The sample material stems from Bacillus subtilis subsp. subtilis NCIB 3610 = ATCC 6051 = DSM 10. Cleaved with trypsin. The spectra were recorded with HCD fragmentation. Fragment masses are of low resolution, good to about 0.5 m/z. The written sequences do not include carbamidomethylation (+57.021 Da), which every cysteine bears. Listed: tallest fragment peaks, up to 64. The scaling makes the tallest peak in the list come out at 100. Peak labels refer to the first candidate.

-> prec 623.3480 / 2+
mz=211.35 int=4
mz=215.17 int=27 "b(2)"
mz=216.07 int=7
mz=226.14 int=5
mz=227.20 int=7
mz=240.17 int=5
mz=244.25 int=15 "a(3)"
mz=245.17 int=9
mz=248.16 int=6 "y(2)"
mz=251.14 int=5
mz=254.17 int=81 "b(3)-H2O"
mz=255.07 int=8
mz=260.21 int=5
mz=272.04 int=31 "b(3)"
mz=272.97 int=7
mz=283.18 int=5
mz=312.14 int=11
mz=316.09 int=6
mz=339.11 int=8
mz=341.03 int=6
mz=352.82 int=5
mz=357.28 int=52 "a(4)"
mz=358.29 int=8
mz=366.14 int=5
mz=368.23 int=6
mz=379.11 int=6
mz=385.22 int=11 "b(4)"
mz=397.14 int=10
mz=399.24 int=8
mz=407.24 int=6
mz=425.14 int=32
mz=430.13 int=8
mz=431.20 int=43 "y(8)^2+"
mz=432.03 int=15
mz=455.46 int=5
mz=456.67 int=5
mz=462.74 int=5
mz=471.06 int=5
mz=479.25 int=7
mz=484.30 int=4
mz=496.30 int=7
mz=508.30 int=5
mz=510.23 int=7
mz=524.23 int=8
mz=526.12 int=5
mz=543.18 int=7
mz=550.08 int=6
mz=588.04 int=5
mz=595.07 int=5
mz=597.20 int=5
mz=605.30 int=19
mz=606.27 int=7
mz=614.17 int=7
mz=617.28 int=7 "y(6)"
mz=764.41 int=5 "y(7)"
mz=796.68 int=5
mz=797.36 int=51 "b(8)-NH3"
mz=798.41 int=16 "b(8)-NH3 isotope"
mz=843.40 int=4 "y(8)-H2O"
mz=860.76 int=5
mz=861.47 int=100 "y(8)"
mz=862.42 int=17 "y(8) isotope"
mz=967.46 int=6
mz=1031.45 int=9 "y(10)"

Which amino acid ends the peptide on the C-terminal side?
K = lysine.

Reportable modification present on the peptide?
Yes. Mods: oxidation on M6.

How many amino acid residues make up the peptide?
A total of 12 residues.

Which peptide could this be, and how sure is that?
- ITGIPM(+15.99)ANLATK, 99%

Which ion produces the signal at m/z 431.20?
The signal at m/z 431.20 is annotated y(8)^2+: the last 8 residues (PMANLATK), charge 2+.

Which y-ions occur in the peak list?
y2, y6, y7, y8 and y10.

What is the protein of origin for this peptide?
Carbamoyl phosphate synthase pyrimidine-specific large chain (pyrAB, P25994), residues 847 to 858.

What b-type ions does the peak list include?
b2, b3 and b4.